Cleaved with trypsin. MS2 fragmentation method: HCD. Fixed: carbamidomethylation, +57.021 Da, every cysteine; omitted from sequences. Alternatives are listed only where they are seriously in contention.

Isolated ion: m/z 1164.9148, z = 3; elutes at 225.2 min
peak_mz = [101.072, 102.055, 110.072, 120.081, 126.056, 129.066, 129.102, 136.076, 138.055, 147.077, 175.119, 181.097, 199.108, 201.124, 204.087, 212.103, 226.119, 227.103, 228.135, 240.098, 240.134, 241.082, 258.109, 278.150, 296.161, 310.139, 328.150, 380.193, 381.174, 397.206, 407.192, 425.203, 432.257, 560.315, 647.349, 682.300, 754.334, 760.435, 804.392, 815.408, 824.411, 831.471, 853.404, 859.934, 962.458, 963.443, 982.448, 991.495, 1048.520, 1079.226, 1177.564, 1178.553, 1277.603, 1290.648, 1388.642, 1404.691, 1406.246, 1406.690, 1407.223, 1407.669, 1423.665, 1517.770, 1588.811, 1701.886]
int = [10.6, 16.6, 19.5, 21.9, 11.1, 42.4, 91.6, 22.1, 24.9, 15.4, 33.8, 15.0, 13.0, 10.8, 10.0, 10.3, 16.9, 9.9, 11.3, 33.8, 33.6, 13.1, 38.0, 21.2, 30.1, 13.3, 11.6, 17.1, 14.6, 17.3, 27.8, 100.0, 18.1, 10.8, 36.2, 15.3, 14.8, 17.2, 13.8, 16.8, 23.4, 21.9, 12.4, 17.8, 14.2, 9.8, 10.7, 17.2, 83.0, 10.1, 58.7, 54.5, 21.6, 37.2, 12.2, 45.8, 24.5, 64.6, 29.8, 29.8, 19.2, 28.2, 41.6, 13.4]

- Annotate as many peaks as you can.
  175.12 is y1 +R | 432.26 is y4 +GSL | 560.32 is y5 +Q | 647.35 is y6 +S | 760.44 is y7 +L | 831.47 is y8 +A | 991.50 is y9 +C | 1048.52 is y10 +G | 1177.56 is y11 +E | 1290.65 is y12 +L | 1404.69 is y13 +N | 1517.77 is y14 +L | 1588.81 is y15 +A | 1701.89 is y16 +I | 258.11 is b2 +EQ | 682.30 is b6 | 240.10 is b2-H2O | 241.08 is b2-NH3 | 102.06 is a1 | 278.15 is int(PPT-H2O) | 296.16 is int(PPT) | 310.14 is int(PTE-H2O) | 328.15 is int(PTE) | 380.19 is int(PGPQ) | 381.17 is int(EPGP) | 425.20 is int(PPTE) | 101.07 is immonium Q

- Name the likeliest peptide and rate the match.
  EQPPTEPGPQSASEVEKIALNLEGCALSQGSLR
Estimated confidence: 0.99
Not ruled out: none in contention

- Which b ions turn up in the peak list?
  b2 and b6.

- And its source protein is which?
  Opioid growth factor receptor (OGFR, Q9NZT2), residues 393 to 425.

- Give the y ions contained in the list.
  y1, y4, y5, y6, y7, y8, y9, y10, y11, y12, y13, y14, y15 and y16.

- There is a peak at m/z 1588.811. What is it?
  Assignment for m/z 1588.811: y15, i.e. the last 15 residues (ALNLEGCALSQGSLR), charge 1+.